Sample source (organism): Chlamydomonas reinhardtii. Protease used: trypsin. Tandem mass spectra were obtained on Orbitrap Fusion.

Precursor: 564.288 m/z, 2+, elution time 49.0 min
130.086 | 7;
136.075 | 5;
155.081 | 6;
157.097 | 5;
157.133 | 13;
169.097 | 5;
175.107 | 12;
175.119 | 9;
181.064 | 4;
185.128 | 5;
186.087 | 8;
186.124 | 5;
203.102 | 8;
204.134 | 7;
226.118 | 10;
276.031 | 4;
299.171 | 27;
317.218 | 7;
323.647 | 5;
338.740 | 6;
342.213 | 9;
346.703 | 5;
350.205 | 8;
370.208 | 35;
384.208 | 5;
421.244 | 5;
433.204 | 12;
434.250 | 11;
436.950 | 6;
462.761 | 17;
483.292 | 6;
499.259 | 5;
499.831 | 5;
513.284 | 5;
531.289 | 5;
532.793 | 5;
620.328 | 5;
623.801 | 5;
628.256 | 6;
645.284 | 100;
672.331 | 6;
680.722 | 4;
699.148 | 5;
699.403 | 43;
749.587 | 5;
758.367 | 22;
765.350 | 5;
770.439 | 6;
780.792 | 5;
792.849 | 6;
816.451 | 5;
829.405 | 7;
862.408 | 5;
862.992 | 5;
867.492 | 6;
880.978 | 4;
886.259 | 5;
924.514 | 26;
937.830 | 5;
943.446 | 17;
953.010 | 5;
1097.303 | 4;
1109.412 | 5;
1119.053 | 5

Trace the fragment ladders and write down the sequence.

Precursor (2+) at m/z 564.288: neutral mass 1126.561 Da.

y ladder, starting at 19.018 for water plus a proton, read from the C-terminus:
y1 175.119: +156.101 = R
y3 433.204: +258.085 = a gap consistent with E + E
y5 645.284: +212.080 = possibly D + P
y6 758.367: +113.083 = L/I
y7 829.405: +71.038 = A
y8 943.446: +114.041 = N
Delta (MH+ - last y): 184.12 = possibly A + L/I

We read the b series from the N-terminus, starting from a proton (1.007):
b2 185.128: +184.121 = possibly A + L/I
b3 299.171: +114.043 = N
b4 370.208: +71.037 = A
b5 483.292: +113.084 = L/I

Result: [184.121]NAL[212.080][258.085]R, incomplete where a mass is shown. L is written for L/I.

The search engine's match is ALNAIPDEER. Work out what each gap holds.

The gap of 184.121 is AL, calculated 184.121.
The gap of 212.080 is PD, calculated 212.080.
The gap of 258.085 is EE, calculated 258.085.
The peptide's calculated mass is 1126.562 Da.

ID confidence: 99%
Fragment ions:
ion	m/z
y1 +R	175.119
y3 +EE	433.204
y5 +PD	645.284
y6 +I	758.367
y7 +A	829.405
y8 +N	943.446
b2 +AL	185.128
b3 +N	299.171
b4 +A	370.208
b5 +I	483.292
y5-NH3	628.256
a2	157.133
a4	342.213
internal NA	186.087